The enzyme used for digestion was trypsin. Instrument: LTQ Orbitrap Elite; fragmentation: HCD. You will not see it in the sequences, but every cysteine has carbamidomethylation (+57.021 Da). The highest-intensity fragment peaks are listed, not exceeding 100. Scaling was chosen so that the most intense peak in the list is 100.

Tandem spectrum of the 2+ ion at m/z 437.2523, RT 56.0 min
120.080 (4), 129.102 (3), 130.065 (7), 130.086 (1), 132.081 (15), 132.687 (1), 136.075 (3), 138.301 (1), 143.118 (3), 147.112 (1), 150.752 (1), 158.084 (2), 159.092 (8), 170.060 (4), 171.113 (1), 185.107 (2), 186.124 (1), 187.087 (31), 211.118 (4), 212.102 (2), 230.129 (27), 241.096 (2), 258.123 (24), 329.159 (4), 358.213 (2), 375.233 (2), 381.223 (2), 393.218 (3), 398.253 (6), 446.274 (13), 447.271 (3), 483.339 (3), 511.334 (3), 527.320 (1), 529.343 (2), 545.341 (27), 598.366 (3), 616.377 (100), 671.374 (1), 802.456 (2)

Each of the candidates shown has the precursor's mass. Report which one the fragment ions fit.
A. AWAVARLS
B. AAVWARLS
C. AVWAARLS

Candidate A, AWAVARLS.

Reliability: 99%
Annotation:
mz,ion
143.118,int(AV-CO)
159.092,imm. W
171.113,int(AV)
230.129,a2
258.123,b2
329.159,b3
358.213,y3-NH3
375.233,y3
393.218,y7-NH3 2+
398.253,int(AVAR)
446.274,y4
545.341,y5
598.366,y6-H2O
616.377,y6
802.456,y7